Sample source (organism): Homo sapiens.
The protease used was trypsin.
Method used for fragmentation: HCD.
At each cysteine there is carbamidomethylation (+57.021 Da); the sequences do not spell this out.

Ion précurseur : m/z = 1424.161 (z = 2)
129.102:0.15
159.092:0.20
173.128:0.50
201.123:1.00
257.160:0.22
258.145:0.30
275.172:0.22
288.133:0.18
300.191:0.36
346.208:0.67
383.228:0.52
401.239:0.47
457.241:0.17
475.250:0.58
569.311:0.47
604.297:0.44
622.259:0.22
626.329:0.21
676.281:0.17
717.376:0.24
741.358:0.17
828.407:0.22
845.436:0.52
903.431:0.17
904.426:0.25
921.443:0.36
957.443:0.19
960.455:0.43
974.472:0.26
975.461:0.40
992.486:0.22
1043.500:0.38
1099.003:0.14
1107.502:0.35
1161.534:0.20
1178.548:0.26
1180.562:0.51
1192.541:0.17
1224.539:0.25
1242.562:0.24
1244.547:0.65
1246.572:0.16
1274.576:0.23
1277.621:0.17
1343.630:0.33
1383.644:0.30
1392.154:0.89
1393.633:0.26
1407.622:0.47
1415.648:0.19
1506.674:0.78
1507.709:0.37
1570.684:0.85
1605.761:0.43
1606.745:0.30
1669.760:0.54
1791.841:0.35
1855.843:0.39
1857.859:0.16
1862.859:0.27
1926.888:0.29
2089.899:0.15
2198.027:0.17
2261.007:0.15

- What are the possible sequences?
  1. SLVTWGNYAWVYYHM(ox)DQLEEAQK | 0.99

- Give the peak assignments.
  275.17 (y2 +QK), 346.21 (y3 +A), 475.25 (y4 +E), 604.30 (y5 +E), 717.38 (y6 +L), 845.44 (y7 +Q), 960.46 (y8 +D), 1107.50 (y9 +M(ox)), 1244.55 (y10 +H), 1407.62 (y11 +Y), 1570.68 (y12 +Y), 1669.76 (y13 +V), 1855.84 (y14 +W), 1926.89 (y15 +A), 2089.90 (y16 +Y), 2261.01 (y18 +GN), 1274.58 (y20(2+) +TW), 201.12 (b2 +SL), 300.19 (b3 +V), 401.24 (b4 +T), 921.44 (b8), 992.49 (b9 +A), 1178.55 (b10 +W), 1277.62 (b11 +V), 129.10 (y1-H2O), 257.16 (y2-H2O), 258.15 (y2-NH3), 457.24 (y4-H2O), 828.41 (y7-NH3), 1043.50 (y9-CH4SO), 1180.56 (y10-CH4SO), 1343.63 (y11-CH4SO), 1605.76 (y13-CH4SO), 1791.84 (y14-CH4SO), 1862.86 (y15-CH4SO), 383.23 (b4-H2O), 569.31 (b5-H2O), 626.33 (b6-H2O), 741.36 (b7-NH3), 903.43 (b8-H2O), 904.43 (b8-NH3), 974.47 (b9-H2O), 975.46 (b9-NH3), 1161.53 (b10-NH3), 1242.56 (b20-H2O(2+)), 173.13 (a2), 1392.15 (prec-CH4SO(2+)), 1415.65 (prec-NH3(2+)), 288.13 (int. TW), 159.09 (imm W)